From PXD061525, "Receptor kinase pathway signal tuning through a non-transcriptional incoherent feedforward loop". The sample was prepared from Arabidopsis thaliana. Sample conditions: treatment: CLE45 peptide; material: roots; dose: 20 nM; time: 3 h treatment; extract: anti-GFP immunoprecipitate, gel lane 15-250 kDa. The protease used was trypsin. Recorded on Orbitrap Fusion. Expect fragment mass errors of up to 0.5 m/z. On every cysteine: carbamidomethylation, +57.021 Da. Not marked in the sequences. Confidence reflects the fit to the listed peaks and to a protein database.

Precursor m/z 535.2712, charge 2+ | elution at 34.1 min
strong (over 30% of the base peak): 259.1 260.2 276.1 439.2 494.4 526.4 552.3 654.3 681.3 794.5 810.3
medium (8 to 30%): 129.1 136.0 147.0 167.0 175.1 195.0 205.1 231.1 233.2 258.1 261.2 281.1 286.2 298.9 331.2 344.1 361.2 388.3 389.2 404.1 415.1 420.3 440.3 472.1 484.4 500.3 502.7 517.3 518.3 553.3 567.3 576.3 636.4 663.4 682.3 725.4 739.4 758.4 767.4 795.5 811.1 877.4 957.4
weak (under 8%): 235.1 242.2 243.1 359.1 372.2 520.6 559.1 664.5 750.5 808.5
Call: QM(ox)IEIYTR
Match confidence: 99%
Calculated mass: 1068.5274 Da
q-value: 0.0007
Neutral mass: 1068.528 Da
Fragment annotation: 276.1 y2 or b2, 794.5 y6, 681.3 y5, 526.4 precursor-H2O 2+, 552.3 y4, 259.1 b2-NH3, 439.2 y3, 361.2 a3, 795.5 y6 iso1, 175.1 y1, 682.3 y5 iso1, 389.2 b3, 258.1 b2-H2O, 440.3 y3 iso1, 500.3 b4-H2O, 553.3 y4 iso1, 136.0 immonium Y, 877.4 b7-H2O, 372.2 b3-NH3